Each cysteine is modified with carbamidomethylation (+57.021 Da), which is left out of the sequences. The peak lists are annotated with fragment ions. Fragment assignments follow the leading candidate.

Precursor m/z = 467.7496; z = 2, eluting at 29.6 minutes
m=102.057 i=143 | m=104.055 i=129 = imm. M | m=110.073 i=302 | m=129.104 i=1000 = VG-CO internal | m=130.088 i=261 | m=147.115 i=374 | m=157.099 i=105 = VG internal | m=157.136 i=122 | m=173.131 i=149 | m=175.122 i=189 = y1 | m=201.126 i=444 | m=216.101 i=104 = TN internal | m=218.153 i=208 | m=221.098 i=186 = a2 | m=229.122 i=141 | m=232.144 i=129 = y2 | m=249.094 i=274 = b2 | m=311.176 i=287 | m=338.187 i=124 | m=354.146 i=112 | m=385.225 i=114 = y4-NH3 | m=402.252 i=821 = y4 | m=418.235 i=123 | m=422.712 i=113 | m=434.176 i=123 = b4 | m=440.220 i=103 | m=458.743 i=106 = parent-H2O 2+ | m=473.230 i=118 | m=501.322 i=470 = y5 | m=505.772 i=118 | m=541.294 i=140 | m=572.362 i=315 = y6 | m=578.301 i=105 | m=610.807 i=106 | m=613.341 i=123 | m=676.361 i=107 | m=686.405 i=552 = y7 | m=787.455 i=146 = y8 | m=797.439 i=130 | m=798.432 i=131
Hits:
#1 M[+15.9949]TNAVGLGR (near certain)
Modified residues: oxidation on M1
Calculated monoisotopic mass: 933.4702 Da
Intensity explained: 54%
Backbone bonds with an ion: 7 of 8
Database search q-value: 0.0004
Protein match: Tryptophan--tRNA ligase (trpS, A0A7Z8CYC0)
Position in protein: 323-331
Organism: Carnobacterium divergens
Observed mass: 933.485 Da

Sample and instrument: Recorded for this sample: material: bacterial cells; medium: meat simulation medium; time: exponential growth phase. The protein sample was treated with trypsin for digestion. MS2 spectra: HCD, acquired on Q Exactive HF-X.